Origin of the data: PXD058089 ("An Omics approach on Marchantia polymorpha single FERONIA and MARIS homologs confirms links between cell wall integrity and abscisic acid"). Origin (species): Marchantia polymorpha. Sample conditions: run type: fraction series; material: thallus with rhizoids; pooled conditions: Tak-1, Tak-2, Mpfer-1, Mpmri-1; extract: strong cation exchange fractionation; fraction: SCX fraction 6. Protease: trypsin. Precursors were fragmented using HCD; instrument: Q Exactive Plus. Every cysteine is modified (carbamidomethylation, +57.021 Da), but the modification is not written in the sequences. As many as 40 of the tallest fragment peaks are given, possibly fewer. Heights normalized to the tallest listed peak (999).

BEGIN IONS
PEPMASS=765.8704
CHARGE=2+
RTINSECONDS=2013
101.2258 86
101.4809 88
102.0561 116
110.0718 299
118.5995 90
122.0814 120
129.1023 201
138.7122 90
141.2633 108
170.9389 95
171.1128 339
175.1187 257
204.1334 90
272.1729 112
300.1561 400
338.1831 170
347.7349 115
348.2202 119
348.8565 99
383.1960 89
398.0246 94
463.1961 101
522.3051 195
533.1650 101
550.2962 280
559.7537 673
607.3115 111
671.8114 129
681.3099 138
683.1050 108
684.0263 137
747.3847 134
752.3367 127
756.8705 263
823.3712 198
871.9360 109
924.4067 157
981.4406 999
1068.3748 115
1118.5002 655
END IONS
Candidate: GIEIHGTAASTCTGR
P(correct): 0.99
Monoisotopic mass: 1529.7256 Da
Precursor error: +0.4 ppm
Backbone bonds with an ion: 7 of 14
From protein: glutathione transferase (AXG93_412s1020, A0A176VP93)
Organism: Marchantia polymorpha
Neutral mass: 1529.726 Da
Residues whose order the peaks leave open: G1-I2, G6-T7, A9-G14
Annotation: [(102.0561, "immonium E"), (110.0718, "immonium H"), (171.1128, "b_2"), (175.1187, "y_1"), (300.1561, "b_3"), (522.3051, "a_5"), (550.2962, "b_5"), (559.7537, "y_11²⁺"), (671.8114, "y_13-H2O²⁺"), (752.3367, "y_7"), (756.8705, "p-H2O²⁺"), (823.3712, "y_8"), (981.4406, "y_10"), (1118.5002, "y_11")]